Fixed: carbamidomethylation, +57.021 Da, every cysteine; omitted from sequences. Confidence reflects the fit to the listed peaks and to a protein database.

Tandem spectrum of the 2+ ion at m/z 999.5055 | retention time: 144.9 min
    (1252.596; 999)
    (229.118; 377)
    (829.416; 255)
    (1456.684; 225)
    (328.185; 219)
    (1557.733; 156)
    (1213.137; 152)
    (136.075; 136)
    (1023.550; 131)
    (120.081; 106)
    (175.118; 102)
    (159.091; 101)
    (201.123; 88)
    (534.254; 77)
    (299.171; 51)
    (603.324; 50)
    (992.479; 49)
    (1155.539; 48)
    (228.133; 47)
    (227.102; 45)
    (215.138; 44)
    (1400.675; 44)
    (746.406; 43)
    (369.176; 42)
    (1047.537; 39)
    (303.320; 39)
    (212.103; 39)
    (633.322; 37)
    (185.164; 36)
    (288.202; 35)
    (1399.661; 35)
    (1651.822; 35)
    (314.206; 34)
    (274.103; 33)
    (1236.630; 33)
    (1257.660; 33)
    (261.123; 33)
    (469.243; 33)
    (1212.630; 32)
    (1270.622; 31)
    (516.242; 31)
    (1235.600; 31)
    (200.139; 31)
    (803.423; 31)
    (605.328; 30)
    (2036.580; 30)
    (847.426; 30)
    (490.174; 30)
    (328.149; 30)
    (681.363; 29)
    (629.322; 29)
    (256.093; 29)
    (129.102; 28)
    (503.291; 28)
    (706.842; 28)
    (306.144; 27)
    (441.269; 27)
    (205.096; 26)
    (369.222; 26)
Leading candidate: VEVITGFPYYPEWEIR - near certain
Modifications: none
Molecular formula: C97H136N20O26
Theoretical neutral mass: 1996.9935 Da
Precursor error: +1.5 ppm
Share of listed intensity explained: 70%
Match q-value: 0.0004
Precursor neutral mass: 1996.996 Da
Order taken from the database: V1-E2, P11-E12, W13-E14
Fragment assignments: [(175.118, "y1"), (288.202, "y2"), (603.324, "y4"), (829.416, "y6"), (992.479, "y7"), (1155.539, "y8"), (1252.596, "y9"), (1399.661, "y10"), (1456.684, "y11"), (1557.733, "y12"), (229.118, "b2"), (328.185, "b3"), (441.269, "b4"), (746.406, "b7"), (201.123, "a2"), (205.096, "int(GF)"), (215.138, "int(IT)"), (227.102, "int(PE)"), (261.123, "int(PY)"), (306.144, "int(TGF)"), (314.206, "int(VIT)"), (120.081, "immonium F"), (136.075, "immonium Y"), (159.091, "immonium W"), (1400.675, "y10 isotope")]

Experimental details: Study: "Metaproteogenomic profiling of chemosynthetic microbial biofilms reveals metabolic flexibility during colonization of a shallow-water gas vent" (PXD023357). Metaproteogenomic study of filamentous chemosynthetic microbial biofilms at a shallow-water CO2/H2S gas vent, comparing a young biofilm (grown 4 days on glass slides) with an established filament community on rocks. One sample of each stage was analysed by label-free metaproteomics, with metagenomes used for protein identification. Recorded for this sample: organism: microbial mat metagenome (Epsilon- and Gammaproteobacteria); material: filamentous microbial biofilm; setting: shallow-water marine gas vent, about 3 m depth; extract: total protein, Laemmli buffer and urea, in-gel trypsin digest; method: label-free nanoLC-MS/MS, C18, Q Exactive HF, data-dependent acquisition. Enzyme used for proteolysis: trypsin.